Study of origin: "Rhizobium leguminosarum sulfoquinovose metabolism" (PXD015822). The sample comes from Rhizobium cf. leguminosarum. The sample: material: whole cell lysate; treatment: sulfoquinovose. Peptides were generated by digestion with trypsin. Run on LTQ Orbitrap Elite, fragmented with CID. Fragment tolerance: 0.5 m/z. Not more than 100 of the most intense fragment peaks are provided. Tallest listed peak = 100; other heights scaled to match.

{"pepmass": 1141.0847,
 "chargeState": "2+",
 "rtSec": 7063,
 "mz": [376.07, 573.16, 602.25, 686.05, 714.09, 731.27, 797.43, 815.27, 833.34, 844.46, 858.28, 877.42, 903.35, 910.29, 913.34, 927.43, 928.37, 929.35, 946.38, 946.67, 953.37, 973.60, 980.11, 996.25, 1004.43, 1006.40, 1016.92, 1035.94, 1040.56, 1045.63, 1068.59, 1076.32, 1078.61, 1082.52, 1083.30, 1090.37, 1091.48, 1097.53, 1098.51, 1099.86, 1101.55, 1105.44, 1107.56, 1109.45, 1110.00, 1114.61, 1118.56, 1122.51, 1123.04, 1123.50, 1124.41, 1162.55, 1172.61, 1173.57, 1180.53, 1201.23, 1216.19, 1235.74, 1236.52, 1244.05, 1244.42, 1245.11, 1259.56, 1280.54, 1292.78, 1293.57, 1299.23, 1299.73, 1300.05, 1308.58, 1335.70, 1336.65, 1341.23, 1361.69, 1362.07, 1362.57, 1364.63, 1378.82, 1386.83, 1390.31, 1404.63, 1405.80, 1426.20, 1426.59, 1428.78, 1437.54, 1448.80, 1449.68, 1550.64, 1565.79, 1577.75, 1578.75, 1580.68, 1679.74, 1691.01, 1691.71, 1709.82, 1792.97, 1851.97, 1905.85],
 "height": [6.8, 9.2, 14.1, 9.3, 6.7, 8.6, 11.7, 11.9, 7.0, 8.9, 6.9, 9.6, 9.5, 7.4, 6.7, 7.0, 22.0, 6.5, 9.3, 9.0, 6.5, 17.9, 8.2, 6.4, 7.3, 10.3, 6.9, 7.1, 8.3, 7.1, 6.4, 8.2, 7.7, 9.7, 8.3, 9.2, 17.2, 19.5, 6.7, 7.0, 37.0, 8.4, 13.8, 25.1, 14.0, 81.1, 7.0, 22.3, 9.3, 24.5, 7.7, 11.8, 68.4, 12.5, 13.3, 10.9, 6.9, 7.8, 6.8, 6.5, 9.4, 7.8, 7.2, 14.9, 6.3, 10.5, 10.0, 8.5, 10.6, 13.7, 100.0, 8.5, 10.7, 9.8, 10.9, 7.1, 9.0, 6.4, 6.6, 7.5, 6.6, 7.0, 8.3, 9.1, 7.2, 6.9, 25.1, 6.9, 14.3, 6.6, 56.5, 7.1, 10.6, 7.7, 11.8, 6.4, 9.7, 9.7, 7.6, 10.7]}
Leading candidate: TMATGEIELYAQEIEILSAAK (confidence 0.99)
Modified residues: none | Theoretical neutral mass: 2280.1559 Da | Error: -0.5 ppm | Backbone bonds with an ion: 12 of 20 | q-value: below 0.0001 | Protein: Aspartate--tRNA(Asp/Asn) ligase (aspS, A0A6N9ZH56) | Position in protein: 88-108 | Precursor neutral mass: 2280.155 Da | Order taken from the database: T1-E6, S18-K21
Peak annotations: y4 at 376.07, y6 at 602.25, y7 at 731.27, y8 at 844.46, y9 at 973.60, y10 at 1101.55, y11 at 1172.61, y12 at 1335.70, y13 at 1448.80, y14 at 1577.75, y15 at 1691.01, b8 at 833.34, b9 at 946.38, b10 at 1109.45, b11 at 1180.53, b12 at 1308.58, b13 at 1437.54, b14 at 1550.64, b15 at 1679.74, b16 at 1792.97, b17 at 1905.85, b6-H2O at 573.16, b8-H2O at 815.27, b9-H2O at 928.37, b10-H2O at 1091.48, b11-H2O at 1162.55, y11 13C at 1173.57, y12 13C at 1336.65, y13 13C at 1449.68, y14 13C at 1578.75